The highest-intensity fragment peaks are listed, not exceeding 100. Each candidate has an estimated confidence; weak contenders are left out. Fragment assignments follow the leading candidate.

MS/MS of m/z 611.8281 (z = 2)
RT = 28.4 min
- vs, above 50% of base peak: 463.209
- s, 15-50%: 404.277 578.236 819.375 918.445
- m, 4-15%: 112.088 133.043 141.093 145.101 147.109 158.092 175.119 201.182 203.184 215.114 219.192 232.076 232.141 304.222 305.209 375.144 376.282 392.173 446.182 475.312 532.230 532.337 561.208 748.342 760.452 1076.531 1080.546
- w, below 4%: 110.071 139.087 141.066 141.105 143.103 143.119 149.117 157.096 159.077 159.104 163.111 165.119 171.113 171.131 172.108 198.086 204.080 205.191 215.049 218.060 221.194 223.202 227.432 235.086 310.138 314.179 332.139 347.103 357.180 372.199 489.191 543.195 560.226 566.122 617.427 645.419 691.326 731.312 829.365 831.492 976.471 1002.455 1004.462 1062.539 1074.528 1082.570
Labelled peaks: 175.119 -> y1 +R, 232.141 -> y2 +G, 392.173 -> y3 +C[Carbamidomethyl], 463.209 -> y4 +A, 578.236 -> y5 +N[Deamidated], 691.326 -> y6 +I, 748.342 -> y7 +G, 819.375 -> y8 +A, 404.277 -> b1 +[iTRAQ8plex]-V, 475.312 -> b2 +A, 532.337 -> b3 +G, 645.419 -> b4 +I, 760.452 -> b5 +N[Deamidated], 831.492 -> b6 +A, 158.092 -> y1-17, 215.114 -> y2-17, 375.144 -> y3-17, 446.182 -> y4-17, 561.208 -> y5-17, 731.312 -> y7-17, 376.282 -> a1, 617.427 -> a4, 143.119 -> int(GI-28), 171.113 -> int(GI), 204.080 -> int(AC[Carbamidomethyl]-28), 218.060 -> int(C[Carbamidomethyl]G), 232.076 -> int(AC[Carbamidomethyl]), 347.103 -> int(N[Deamidated]AC[Carbamidomethyl]), 357.180 -> int(AGIN[Deamidated]), 112.088 -> immonium R-17, 133.043 -> immonium C(cam)
Candidate peptides:
1) [iTRAQ8plex]-VAGIN[Deamidated]AC[Carbamidomethyl]GR (0.99)
Chemical formula: C43[13C]7H87N16[15N]O16S
Mass error: -2.1 ppm
Precursor neutral mass: 1221.642 Da
Order not fixed by the main ion series: none

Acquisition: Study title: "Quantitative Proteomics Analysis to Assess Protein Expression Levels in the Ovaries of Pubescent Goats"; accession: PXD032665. Origin (species): Capra hircus. The sample: strain: Anhui white goat; material: ovary; itraq mix: prepubertal and pubertal ovaries. Proteins were subjected to digestion with trypsin. Which instrument? Q Exactive HF.